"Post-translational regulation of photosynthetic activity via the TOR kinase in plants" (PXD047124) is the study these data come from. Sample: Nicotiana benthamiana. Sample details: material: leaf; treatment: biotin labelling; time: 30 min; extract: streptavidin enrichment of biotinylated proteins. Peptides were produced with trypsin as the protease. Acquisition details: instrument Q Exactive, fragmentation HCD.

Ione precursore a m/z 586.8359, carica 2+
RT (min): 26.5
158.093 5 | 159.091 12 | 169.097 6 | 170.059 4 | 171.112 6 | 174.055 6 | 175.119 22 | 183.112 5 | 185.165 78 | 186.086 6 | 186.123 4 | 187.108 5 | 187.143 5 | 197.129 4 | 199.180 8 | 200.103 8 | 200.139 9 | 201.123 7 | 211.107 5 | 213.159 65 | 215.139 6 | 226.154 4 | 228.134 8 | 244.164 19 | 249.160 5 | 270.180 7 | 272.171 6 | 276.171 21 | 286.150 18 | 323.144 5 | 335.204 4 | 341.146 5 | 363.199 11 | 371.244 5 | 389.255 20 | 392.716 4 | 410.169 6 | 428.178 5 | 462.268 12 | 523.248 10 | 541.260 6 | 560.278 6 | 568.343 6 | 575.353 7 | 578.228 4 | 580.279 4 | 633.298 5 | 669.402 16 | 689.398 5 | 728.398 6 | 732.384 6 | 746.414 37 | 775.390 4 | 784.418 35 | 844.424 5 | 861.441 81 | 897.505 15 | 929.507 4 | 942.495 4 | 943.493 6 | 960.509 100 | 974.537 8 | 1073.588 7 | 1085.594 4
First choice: VLVDGNLVTSR
Confidence: 99%
Mods: none
Theoretical neutral mass: 1171.6561 Da
Cleavages seen: 9 of 10
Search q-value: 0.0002
Source protein: Protein DJ-1 homolog B (LOC107763100, A0A1S3XAR3)
Residues: 398-408
Neutral mass: 1171.657 Da
Fragment annotation:
ion	m/z
y9	960.509
y8	861.441
a2	185.165
b2	213.159
y7	746.414
y1	175.119
y4	462.268
y3	363.199
internal-NL-28	200.139
internal-NL	228.134
internal-VT	201.123
y5	575.353
y10	1073.588
y7-18	728.398
internal-VT-18	183.112
y6	689.398
y1-17	158.093
y9-18	942.495